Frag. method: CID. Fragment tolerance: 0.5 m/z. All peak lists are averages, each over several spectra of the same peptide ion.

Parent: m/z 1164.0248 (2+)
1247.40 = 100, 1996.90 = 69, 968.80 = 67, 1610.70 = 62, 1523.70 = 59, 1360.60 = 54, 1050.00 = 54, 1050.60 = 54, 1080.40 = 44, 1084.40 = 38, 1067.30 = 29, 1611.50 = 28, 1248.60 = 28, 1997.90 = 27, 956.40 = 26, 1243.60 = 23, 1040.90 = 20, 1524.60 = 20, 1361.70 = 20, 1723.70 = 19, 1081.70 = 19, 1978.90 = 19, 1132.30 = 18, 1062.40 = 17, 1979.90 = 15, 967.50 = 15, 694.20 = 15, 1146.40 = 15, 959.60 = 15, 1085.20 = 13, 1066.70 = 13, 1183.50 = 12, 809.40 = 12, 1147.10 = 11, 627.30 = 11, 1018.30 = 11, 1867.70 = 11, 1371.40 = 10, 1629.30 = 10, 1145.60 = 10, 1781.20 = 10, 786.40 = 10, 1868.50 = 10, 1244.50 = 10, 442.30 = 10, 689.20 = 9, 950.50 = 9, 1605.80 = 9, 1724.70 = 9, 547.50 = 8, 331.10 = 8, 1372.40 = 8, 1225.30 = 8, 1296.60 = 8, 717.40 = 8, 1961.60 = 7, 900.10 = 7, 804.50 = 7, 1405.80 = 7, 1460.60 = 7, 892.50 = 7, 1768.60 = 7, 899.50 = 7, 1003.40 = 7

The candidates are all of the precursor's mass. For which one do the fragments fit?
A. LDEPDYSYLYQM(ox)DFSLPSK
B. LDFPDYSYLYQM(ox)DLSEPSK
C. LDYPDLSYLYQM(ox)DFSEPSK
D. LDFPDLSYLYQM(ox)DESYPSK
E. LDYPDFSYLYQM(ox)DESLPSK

C; LDYPDLSYLYQM(ox)DFSEPSK. b and y ions matched in the spectrum: 3 for A, 8 for B, 22 for C, 4 for D and 7 for E.

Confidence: 99%
Assigned peaks:
| m/z | ion |
|---|---|
| 331.10 | y3 |
| 442.30 | y4-18 |
| 694.20 | y6 |
| 717.40 | b6 |
| 786.40 | b7-18 |
| 804.50 | b7 |
| 809.40 | y7 |
| 956.40 | y8 |
| 959.60 | y16-18^2 |
| 967.50 | b8 |
| 968.80 | y16^2 |
| 1050.00 | y17^2 |
| 1080.40 | b9 |
| 1084.40 | y9 |
| 1243.60 | b10 |
| 1244.50 | b10 M+1 |
| 1247.40 | y10 |
| 1248.60 | y10 M+1 |
| 1360.60 | y11 |
| 1361.70 | y11 M+1 |
| 1523.70 | y12 |
| 1524.60 | y12 M+1 |
| 1610.70 | y13 |
| 1611.50 | y13 M+1 |
| 1723.70 | y14 |
| 1724.70 | y14 M+1 |
| 1867.70 | b15 |
| 1868.50 | b15 M+1 |
| 1978.90 | b16-18 |
| 1979.90 | b16-18 M+1 |
| 1996.90 | b16 |
| 1997.90 | b16 M+1 |